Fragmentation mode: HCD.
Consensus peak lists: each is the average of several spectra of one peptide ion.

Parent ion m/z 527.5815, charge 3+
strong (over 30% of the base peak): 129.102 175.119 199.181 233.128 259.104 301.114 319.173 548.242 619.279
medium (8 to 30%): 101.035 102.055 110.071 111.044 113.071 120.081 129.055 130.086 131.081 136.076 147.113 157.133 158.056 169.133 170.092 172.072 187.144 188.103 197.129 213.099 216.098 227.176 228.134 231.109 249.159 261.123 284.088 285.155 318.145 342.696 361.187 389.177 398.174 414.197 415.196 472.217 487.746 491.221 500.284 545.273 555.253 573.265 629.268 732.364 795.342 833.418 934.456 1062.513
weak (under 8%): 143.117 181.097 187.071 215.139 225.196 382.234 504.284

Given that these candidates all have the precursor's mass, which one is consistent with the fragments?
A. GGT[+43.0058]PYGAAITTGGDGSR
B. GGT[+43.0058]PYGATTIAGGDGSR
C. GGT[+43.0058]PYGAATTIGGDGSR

The answer is B, GGT[+43.0058]PYGATTIAGGDGSR.

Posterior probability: 99%
Fragment annotation: 175.12 y1, 319.17 y3, 491.22 y5, 548.24 y6, 619.28 y7, 732.36 y8, 833.42 y9, 934.46 y10, 1062.51 y12, 259.10 b3, 629.27 b7-H2O, 231.11 a3, 301.11 internal AGGD, 318.15 internal PYG, 389.18 internal PYGA, 136.08 immonium Y